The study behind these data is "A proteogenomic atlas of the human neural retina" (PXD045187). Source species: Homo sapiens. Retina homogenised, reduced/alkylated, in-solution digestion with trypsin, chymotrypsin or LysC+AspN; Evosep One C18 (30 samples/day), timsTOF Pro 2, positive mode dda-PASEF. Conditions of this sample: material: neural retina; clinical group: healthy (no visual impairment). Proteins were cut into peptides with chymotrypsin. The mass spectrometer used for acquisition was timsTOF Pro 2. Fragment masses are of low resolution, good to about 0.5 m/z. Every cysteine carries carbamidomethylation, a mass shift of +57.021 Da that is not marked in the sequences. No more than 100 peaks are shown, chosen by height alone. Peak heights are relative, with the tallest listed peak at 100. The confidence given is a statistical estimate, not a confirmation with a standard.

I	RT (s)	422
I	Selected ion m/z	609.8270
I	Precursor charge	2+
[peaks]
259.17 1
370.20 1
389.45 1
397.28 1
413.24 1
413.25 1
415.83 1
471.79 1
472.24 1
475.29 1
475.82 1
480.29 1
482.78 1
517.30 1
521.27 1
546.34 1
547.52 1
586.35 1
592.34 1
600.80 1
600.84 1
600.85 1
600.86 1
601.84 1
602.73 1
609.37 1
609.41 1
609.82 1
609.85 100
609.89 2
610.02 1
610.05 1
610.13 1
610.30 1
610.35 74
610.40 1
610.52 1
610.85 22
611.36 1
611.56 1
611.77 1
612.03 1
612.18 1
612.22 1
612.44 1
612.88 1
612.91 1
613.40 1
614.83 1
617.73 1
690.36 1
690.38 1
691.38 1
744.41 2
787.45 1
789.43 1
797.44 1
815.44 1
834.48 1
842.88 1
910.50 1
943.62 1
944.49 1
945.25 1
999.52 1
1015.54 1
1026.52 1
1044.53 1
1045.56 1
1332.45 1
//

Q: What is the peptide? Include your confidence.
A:
1. SVSRVGSAAQTR (prob. 99%)

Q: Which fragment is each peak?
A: 475.29 y4, 546.34 y5, 690.36 y7, 789.43 y8, 586.35 b6, 744.41 b8, 815.44 b9, 943.62 b10, 472.24 b10^2, 1044.53 b11, 1015.54 y10-NH3, 413.25 b4-NH3, 797.44 b9-H2O, 1026.52 b11-H2O, 600.84 prec-H2O^2, 1045.56 b11 iso1